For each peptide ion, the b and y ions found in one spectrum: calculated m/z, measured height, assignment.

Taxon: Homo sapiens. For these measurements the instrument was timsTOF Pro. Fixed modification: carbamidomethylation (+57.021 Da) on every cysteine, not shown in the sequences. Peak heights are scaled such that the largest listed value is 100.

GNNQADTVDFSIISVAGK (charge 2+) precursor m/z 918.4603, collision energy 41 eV
(275.171, 100.00%) [y3]|(374.240, 54.49%) [y4]|(414.173, 51.51%) [b4]|(461.272, 71.63%) [y5]|(485.210, 54.49%) [b5]|(574.356, 97.75%) [y6]|(600.237, 47.02%) [b6]|(687.440, 47.75%) [y7]
(701.285, 35.82%) [b7]|(774.472, 47.02%) [y8]|(800.353, 49.24%) [b8]|(921.540, 47.02%) [y9]|(1036.567, 29.86%) [y10]|(1135.636, 6.71%) [y11]|(1236.683, 22.39%) [y12]

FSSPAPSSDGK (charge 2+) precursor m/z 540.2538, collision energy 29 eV
(493.225, 46.46%) [y5]|(590.278, 100.00%) [y6]|(661.315, 44.09%) [y7]|(758.368, 63.77%) [y8]|(845.400, 23.62%) [y9]

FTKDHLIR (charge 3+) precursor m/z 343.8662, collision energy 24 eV
(288.203, 53.32%) [y2]|(391.238, 49.76%) [y6^2]|(401.287, 51.27%) [y3]|(441.761, 53.81%) [y7^2]|(538.346, 100.00%) [y4]|(653.373, 37.57%) [y5]|(781.468, 28.42%) [y6]

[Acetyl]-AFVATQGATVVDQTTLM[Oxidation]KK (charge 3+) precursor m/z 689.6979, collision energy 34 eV
(261.123, 45.02%) [b2]|(360.192, 68.41%) [b3]|(422.243, 37.43%) [y3]|(431.229, 12.28%) [b4]|(532.277, 28.08%) [b5]|(535.327, 54.98%) [y4]|(540.292, 6.43%) [y9^2]|(636.375, 19.89%) [y5]
(640.350, 63.13%) [y11^2]|(675.869, 62.01%) [y12^2]|(704.379, 66.65%) [y13^2]|(737.423, 34.50%) [y6]|(768.409, 88.28%) [y14^2]|(818.932, 60.84%) [y15^2]|(854.451, 100.00%) [y16^2]|(865.481, 48.54%) [y7]
(889.441, 45.02%) [b9]|(903.985, 32.74%) [y17^2]|(980.508, 65.48%) [y8]|(1079.577, 34.50%) [y9]|(1178.645, 26.32%) [y10]

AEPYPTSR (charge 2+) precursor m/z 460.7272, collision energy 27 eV
(298.140, 29.93%) [b3]|(363.199, 28.15%) [y3]|(460.251, 100.00%) [y4]|(461.203, 26.64%) [b4]|(623.315, 27.86%) [y5]|(720.367, 29.93%) [y6]

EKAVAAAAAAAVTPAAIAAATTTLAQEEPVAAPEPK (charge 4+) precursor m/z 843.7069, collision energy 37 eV
(244.166, 61.38%) [y2]|(329.182, 75.88%) [b3]|(356.205, 67.58%) [y7^2]|(392.222, 82.08%) [b9^2]|(404.732, 100.00%) [y8^2]|(427.740, 53.12%) [b10^2]|(428.250, 88.96%) [b4]|(463.259, 64.84%) [b11^2]
(470.261, 39.31%) [y4]|(499.287, 53.81%) [b5]|(512.793, 72.41%) [b12^2]|(541.298, 29.66%) [y5]|(563.317, 72.41%) [b13^2]|(570.325, 42.75%) [b6]|(611.843, 45.51%) [b14^2]|(612.335, 6.21%) [y6]
(641.362, 60.01%) [b7]|(647.362, 57.23%) [b15^2]|(682.880, 57.23%) [b16^2]|(711.404, 57.91%) [y7]|(712.399, 55.18%) [b8]|(739.422, 71.73%) [b17^2]|(774.941, 88.96%) [b18^2]|(783.436, 53.12%) [b9]
(790.912, 60.69%) [y15^2]|(808.456, 53.81%) [y8]|(810.459, 35.18%) [b19^2]|(841.436, 47.58%) [y16^2]|(845.978, 70.36%) [b20^2]|(854.473, 60.01%) [b10]|(925.510, 64.16%) [b11]|(937.499, 79.30%) [y9]
(1024.579, 56.54%) [b12]|(1066.542, 45.51%) [y10]|(1124.097, 34.47%) [y23^2]|(1125.626, 22.07%) [b13]|(1194.600, 44.82%) [y11]|(1265.637, 26.20%) [y12]|(1378.721, 36.55%) [y13]

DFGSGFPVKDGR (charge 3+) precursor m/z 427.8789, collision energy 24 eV
(232.140, 35.57%) [y2]|(336.195, 61.77%) [y6^2]|(438.240, 64.45%) [y8^2]|(475.262, 54.35%) [y4]|(481.756, 86.57%) [y9^2]|(510.267, 100.00%) [y10^2]|(574.331, 69.14%) [y5]|(671.383, 81.88%) [y6]

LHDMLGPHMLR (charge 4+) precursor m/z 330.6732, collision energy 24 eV
(366.177, 100.00%) [b3]|(419.243, 49.07%) [y3]|(451.221, 84.28%) [b8^2]|(556.302, 8.33%) [y4]|(653.355, 57.42%) [y5]

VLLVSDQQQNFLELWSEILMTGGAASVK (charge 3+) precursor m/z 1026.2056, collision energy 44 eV
(333.213, 46.08%) [y3]|(404.250, 36.50%) [y4]|(532.309, 65.22%) [y6]|(589.330, 81.74%) [y7]|(627.371, 54.76%) [b6]|(632.334, 46.96%) [y13^2]|(690.378, 46.08%) [y8]|(725.374, 62.57%) [y14^2]
(755.430, 39.99%) [b7]|(821.419, 30.42%) [y9]|(883.488, 47.80%) [b8]|(934.503, 45.21%) [y10]|(1011.547, 100.00%) [b9]|(1272.658, 53.04%) [b11]|(1514.785, 71.31%) [b13]

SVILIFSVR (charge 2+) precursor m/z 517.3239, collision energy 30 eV
(300.192, 40.26%) [b3]|(361.219, 37.74%) [y3]|(413.276, 100.00%) [b4]|(508.288, 86.82%) [y4]|(621.372, 50.29%) [y5]|(734.456, 55.96%) [y6]|(847.540, 88.04%) [y7]

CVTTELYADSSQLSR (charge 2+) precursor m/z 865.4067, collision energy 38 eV
(590.326, 100.00%) [y5]|(591.244, 57.13%) [b5]|(863.422, 91.41%) [y8]|(867.392, 77.15%) [b7]|(1026.485, 56.20%) [y9]|(1139.569, 18.09%) [y10]|(1140.488, 84.77%) [b10]

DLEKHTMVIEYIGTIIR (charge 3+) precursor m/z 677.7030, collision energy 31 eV
(428.205, 84.13%) [b7^2]|(477.739, 86.52%) [b8^2]|(502.335, 41.26%) [y4]|(559.356, 88.87%) [y5]|(598.803, 62.70%) [b10^2]|(672.440, 100.00%) [y6]|(835.504, 91.26%) [y7]|(964.546, 69.04%) [y8]
(1077.630, 29.37%) [y9]